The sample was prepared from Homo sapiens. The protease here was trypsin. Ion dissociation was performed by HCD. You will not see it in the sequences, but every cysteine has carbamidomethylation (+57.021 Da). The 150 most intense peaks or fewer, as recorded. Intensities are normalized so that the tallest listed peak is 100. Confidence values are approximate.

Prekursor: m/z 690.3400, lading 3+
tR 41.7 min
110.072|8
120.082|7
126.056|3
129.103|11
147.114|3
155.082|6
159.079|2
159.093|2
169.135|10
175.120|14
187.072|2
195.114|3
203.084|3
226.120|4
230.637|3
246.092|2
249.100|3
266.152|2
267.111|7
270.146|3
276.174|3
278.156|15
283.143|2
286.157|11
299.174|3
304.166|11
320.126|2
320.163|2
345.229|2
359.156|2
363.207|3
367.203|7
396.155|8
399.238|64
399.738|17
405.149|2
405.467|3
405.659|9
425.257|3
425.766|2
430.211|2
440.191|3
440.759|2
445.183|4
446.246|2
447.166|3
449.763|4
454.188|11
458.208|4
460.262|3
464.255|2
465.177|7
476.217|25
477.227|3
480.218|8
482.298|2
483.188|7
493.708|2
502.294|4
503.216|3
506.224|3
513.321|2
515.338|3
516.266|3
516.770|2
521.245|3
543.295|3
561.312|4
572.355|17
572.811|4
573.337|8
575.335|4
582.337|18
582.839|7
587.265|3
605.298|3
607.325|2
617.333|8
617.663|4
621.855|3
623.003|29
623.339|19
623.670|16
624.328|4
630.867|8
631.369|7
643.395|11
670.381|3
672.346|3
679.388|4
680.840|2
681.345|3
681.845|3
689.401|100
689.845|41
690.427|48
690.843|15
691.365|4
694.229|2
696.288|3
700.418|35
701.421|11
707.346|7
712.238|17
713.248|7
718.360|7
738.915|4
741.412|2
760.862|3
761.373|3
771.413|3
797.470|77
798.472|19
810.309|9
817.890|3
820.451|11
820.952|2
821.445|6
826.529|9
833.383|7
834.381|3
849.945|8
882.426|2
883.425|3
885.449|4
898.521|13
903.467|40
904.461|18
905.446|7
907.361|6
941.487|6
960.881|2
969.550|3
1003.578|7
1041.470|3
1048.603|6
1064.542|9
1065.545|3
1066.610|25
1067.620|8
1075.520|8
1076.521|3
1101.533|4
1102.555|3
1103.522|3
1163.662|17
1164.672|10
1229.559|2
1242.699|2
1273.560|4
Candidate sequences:
#1 [Carbamyl]-EHESWPPPPATPGAGGLAVR - very likely
Modifications: carbamylation on the N-terminus
Species: Homo sapiens
Stretches of unproven order: E1-W5, G16-L17, A18-V19
Identified fragments: imm(H) (110.072), internal-PG (155.082), imm(W) (159.093), y1+ (175.120), internal-PP (195.114), internal-PGA (226.120), internal-HE-H2O (249.100), internal-PPA (266.152), internal-HE (267.111), internal-PAT (270.146), internal-PGAG (283.143), internal-AGGL (299.174), y3+ (345.229), internal-PPPA (363.207), internal-PPAT (367.203), y9++ (399.238), y9++ isotope (399.738), y10-H2O++ (440.759), y10++ (449.763), internal-PPPPA (460.262), internal-PPPAT (464.255), y5+ (515.338), internal-PPPPAT (561.312), y6+ (572.355), y13++ (582.337), y13++ isotope (582.839), y14-H2O++ (621.855), y14++ (630.867), y14++ isotope (631.369), y7+ (643.395), y15-H2O++ (670.381), y15++ (679.388), y8+ (700.418), y8+ isotope (701.421), y9+ (797.470), y9+ isotope (798.472), y10+ (898.521), y11+ (969.550), y12-H2O+ (1048.603), y12+ (1066.610), y12+ isotope (1067.620), y13+ (1163.662), y13+ isotope (1164.672), y14-H2O+ (1242.699)